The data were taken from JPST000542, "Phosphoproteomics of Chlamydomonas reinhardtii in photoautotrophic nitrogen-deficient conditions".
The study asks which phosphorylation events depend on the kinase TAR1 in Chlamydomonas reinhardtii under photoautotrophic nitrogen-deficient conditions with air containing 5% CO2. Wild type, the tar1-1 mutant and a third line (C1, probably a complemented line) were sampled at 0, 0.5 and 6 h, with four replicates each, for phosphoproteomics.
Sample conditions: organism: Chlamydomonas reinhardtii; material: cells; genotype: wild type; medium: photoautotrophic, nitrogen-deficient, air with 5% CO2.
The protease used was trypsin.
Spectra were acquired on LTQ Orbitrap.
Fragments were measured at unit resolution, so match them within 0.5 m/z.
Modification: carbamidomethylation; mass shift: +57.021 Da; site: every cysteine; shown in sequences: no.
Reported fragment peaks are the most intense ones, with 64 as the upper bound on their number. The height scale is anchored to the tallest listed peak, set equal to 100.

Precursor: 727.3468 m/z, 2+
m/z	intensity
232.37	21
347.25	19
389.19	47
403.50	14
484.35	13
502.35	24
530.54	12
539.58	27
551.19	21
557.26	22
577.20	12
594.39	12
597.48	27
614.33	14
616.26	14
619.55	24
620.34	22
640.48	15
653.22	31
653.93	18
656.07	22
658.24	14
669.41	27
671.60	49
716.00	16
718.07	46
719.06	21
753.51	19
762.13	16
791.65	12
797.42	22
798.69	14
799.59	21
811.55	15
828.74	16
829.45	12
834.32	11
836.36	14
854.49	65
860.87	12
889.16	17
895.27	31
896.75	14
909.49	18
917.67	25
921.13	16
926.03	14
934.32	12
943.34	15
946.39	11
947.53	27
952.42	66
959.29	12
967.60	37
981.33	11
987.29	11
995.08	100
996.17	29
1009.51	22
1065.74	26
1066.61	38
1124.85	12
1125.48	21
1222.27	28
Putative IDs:
#1 FLQLGGS(ph)GGPLDGR, probability 0.99
Mods: phosphorylation on S7
Calculated mass: 1452.6762 Da
Matched intensity: 36%
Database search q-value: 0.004
Annotation:
y2 232.37
y3 347.25
y5 557.26
y6 614.33
y7 671.60
y9 895.27
y10 952.42
y13²⁺ 653.93
b3 389.19
b4 502.35
b6 616.26
y9-H3PO4 797.42
y10-H3PO4 854.49
y11-H3PO4 967.60
b11-H3PO4 1009.51
b4-H2O or y11-H3PO4²⁺ 484.35
p-H2O²⁺ 718.07